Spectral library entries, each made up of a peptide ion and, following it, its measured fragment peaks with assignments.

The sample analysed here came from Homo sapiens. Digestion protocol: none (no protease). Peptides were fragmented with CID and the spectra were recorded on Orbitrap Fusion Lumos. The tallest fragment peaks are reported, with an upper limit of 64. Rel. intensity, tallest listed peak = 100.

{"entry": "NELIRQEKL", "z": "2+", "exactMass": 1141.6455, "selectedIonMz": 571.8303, "ms2": {"153.186": 1, "170.365": 1, "178.254": 100, "178.264": 37, "178.269": 5, "198.704": 1, "212.465": 1, "216.097": [2, "a2"], "226.083": [7, "b2-H2O"], "238.676": 1, "240.134": 2, "244.093": [9, "b2"], "260.197": [5, "y2"], "340.152": [2, "b3-NH3"], "357.177": [24, "b3"], "382.146": 2, "384.741": [2, "y6-H2O++"], "392.978": 2, "393.005": 1, "447.953": 2, "450.287": [12, "y7++"], "479.831": 2, "488.298": 2, "488.767": 2, "489.298": 3, "490.686": 2, "490.924": 1, "497.279": [2, "b8-H2O++"], "506.286": [2, "b8++"], "506.778": 6, "515.289": 25, "522.708": 2, "522.746": 4, "527.295": [2, "IRQE internal"], "531.716": 2, "541.260": 2, "542.307": [14, "RQEK internal"], "553.822": 6, "554.214": 2, "554.812": 3, "555.315": 5, "557.016": 2, "582.972": 2, "603.358": 2, "604.003": 2, "605.743": 2, "610.002": 2, "611.035": 2, "622.611": 2, "626.364": [6, "b5"], "627.500": 2, "640.382": 2, "655.390": [17, "y5-H2O"], "673.402": [13, "y5"], "754.423": [5, "b6"], "768.472": [15, "y6-H2O"], "786.485": [13, "y6"], "866.440": [7, "b7-NH3"], "883.466": [26, "b7"], "899.568": [12, "y7"]}}
How sure: firm

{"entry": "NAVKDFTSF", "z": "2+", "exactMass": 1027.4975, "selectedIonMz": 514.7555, "ms2": {"151.083": 5, "158.092": [12, "a2"], "166.086": [16, "y1"], "178.263": 7, "186.087": [11, "b2"], "199.180": 4, "219.133": 35, "226.118": 5, "227.175": 6, "253.118": [22, "y2"], "267.145": [4, "b3-H2O"], "268.128": [5, "b3-NH3"], "285.155": [39, "b3"], "318.201": 5, "354.165": [5, "y3"], "390.704": 8, "392.147": 14, "400.703": 16, "401.205": 33, "405.180": 5, "423.211": [10, "b8-H2O++"], "425.726": 4, "432.216": [5, "b8++"], "434.267": 3, "434.723": 7, "439.717": 5, "440.728": 4, "447.244": 4, "448.695": 8, "448.726": [12, "y8-H2O++"], "455.261": 3, "457.227": 7, "457.727": 45, "465.255": 3, "482.269": 14, "483.736": 6, "488.230": 5, "491.267": 5, "492.243": [4, "KDFT internal"], "496.234": 16, "496.743": 39, "497.734": 6, "556.308": 5, "616.261": [7, "y5"], "636.371": 15, "675.345": [8, "b6"], "710.285": 13, "726.343": [4, "y6-H2O"], "744.355": [100, "y6"], "759.376": 5, "776.393": [34, "b7"], "800.400": 11, "801.403": 25, "809.354": 76, "816.462": 8, "817.391": 6, "825.414": [4, "y7-H2O"], "843.424": [97, "y7"], "845.419": [6, "b8-H2O"], "846.402": [9, "b8-NH3"], "863.424": [47, "b8"], "896.376": 11, "914.456": [3, "y8"], "924.445": 5}}
How sure: firm

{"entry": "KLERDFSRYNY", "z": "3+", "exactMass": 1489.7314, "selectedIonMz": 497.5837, "ms2": {"151.078": 2, "178.257": 28, "182.082": [2, "y1"], "187.144": 1, "197.165": 2, "225.160": [1, "b2-NH3"], "264.661": 2, "313.169": [9, "b5-NH3++"], "321.682": [1, "b5++"], "402.234": 2, "431.551": 2, "431.880": 17, "437.555": 14, "439.748": 1, "443.231": 4, "474.752": 3, "476.574": 1, "476.905": 2, "479.737": 2, "480.233": 3, "482.250": 1, "485.906": 4, "486.236": 5, "514.264": [2, "LERD internal"], "533.973": 2, "560.764": [4, "y8++"], "591.784": 1, "592.314": 16, "593.255": 2, "600.296": 2, "616.278": [3, "y9-H2O++"], "625.285": [30, "y9++"], "638.311": 1, "638.811": 1, "643.836": 1, "646.825": [12, "b10-NH3++"], "647.324": [14, "b10-NH3++ isotope"], "655.337": [4, "b10++"], "655.835": [4, "b10++ isotope"], "664.339": 1, "672.821": [2, "y10-H2O++"], "673.318": [4, "y10-NH3++"], "681.313": 1, "681.827": [100, "y10++"], "686.819": 5, "691.840": 2, "696.325": 1, "702.322": [2, "y5"], "718.378": 1, "808.385": 4, "849.391": [7, "y6"]}}
How sure: firm